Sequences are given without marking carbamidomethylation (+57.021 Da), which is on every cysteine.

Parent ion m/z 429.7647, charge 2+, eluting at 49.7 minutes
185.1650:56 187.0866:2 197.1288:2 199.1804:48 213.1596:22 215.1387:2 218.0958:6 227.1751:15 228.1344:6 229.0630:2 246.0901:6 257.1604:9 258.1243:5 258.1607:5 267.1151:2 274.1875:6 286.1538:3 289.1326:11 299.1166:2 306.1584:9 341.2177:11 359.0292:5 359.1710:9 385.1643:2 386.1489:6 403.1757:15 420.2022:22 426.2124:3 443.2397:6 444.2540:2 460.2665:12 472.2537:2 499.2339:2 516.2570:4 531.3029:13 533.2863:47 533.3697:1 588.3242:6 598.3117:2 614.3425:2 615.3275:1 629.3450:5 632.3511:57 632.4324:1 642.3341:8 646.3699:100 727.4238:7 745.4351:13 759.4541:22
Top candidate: VLLINMR
Probability: 90%
Lower-ranked matches: LVLCVVR [10%]
Calculated mass: 857.5157 Da | Explained intensity: 57% | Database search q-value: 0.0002 | Protein's organism: Leishmania mexicana | Observed mass: 857.515 Da | Stretches of unproven order: M6-R7
Assigned peaks (best match): a2 (185.1650), b2 (213.1596), int NM-28 (218.0958), int IN (228.1344), int NM (246.0901), y2-17 (289.1326), y2 (306.1584), int LIN (341.2177), y3-17 (403.1757), y3 (420.2022), y4-17 (516.2570), y4 (533.2863), y5-17 (629.3450), y5 (646.3699), y6 (759.4541)
Further peaks fit a co-eluting peptide: LLTAWVR, charge 2, m/z 429.76; its peaks: b2 (227.1751), y2 (274.1875), y3 (460.2665), y4 (531.3029), y5 (632.3511), y6 (745.4351)

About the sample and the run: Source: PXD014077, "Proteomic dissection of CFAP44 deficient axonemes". The sample under study is from Leishmania mexicana MHOM/GT/2001/U1103. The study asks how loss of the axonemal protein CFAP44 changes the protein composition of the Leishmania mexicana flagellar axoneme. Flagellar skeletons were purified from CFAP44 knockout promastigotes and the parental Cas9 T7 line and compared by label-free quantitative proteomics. Conditions of this sample: strain: MHOM/GT/2001/U1103 Cas9 T7; material: flagellar skeletons (axonemes) of promastigotes; genotype: parental (Cas9 T7); extract: detergent- and salt-insoluble flagellar skeleton fraction. Cleavage enzyme: trypsin. How were the spectra acquired? On Q Exactive, using HCD.